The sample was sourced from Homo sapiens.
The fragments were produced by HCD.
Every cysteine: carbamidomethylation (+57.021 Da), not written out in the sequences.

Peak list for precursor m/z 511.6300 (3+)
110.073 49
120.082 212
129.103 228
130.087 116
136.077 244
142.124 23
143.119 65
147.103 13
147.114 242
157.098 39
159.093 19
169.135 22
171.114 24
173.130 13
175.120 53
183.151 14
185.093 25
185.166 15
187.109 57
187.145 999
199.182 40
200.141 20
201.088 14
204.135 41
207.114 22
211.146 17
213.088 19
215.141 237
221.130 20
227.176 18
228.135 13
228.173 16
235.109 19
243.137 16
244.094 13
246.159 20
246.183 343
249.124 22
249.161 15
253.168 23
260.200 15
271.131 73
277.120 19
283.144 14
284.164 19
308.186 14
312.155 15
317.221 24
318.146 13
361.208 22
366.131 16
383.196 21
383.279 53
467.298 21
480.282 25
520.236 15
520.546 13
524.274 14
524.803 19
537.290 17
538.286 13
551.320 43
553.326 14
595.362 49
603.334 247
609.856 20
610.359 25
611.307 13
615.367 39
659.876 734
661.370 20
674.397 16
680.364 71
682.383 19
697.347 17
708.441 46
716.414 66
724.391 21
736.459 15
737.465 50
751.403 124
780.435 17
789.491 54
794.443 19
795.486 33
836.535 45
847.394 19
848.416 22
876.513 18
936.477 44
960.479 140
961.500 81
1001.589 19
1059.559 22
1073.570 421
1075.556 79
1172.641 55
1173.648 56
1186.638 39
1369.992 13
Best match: TLILRPDLSYDVK
Est. probability: 99%
Other contenders: nothing close
Mods: none; Monoisotopic mass: 1531.8610 Da; Share of listed intensity explained: 57%; Protein match: Calreticulin-3 (CALR3, Q96L12); Organism: Homo sapiens; Neutral mass: 1531.868 Da; Order not shown by the fragments: L4-R5, P6-D7
Labelled peaks: 129.103: y1-H2O; 130.087: y1-NH3; 136.077: imm Y; 147.114: y1; 185.093: internal PD-CO; 187.145: a2; 199.182: internal LI-CO; 213.088: internal PD; 215.141: b2; 227.176: internal LI; 228.173: y2-H2O; 246.183: y2; 361.208: y3; 366.131: internal SYD; 383.279: internal ILR; 524.274: y4; 603.334: y10²⁺; 611.307: y5; 659.876: y11²⁺; 716.414: y12²⁺; 724.391: y6; 936.477: y8; 1075.556: y9-NH3